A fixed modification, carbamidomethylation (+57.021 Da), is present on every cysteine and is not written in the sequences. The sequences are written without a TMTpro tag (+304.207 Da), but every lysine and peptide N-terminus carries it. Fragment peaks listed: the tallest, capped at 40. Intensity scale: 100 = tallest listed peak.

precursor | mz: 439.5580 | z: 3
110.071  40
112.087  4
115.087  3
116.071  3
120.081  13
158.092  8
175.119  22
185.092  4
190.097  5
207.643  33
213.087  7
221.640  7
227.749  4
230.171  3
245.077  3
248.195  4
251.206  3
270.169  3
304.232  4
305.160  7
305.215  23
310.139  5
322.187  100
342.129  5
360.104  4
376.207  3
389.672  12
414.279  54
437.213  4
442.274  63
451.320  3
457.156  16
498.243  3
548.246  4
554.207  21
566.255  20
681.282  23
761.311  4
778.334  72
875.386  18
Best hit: HPPDEDFR (very high, 99%)
Chemical formula: C52[13C]7H86N14[15N]2O18 | Calculated mass: 1315.6482 Da | Error: +3.0 ppm | Share of listed intensity explained: 90% | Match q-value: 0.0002 | Measured neutral mass: 1315.652 Da
Peak labels: H immonium 110.071, R-NH3 immonium 112.087, F immonium 120.081, y1-NH3 158.092, y1 175.119, int PD-CO 185.092, int PD 213.087, b1++ 221.640, int DE 245.077, b2++ 270.169, y2-NH3 305.160, intact tag 305.215, int PPD 310.139, y2 322.187, int PDE 342.129, int DED 360.104, b4++ 376.207, y6++ 389.672, a1 414.279, y3 437.213, b1 442.274, int PDED 457.156, b6++ 498.243, y4-H2O 548.246, int PPDED 554.207, y4 566.255, y5 681.282, y6-NH3 761.311, y6 778.334, y7 875.386

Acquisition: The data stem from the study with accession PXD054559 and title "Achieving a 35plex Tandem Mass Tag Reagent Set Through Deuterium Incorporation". This one is from Homo sapiens. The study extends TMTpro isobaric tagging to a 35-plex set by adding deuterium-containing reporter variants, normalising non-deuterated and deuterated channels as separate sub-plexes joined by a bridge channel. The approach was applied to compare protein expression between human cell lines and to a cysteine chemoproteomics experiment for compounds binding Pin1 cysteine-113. The sample: material: cells. Peptides were generated by digestion with trypsin. The experiment used HCD for fragmentation.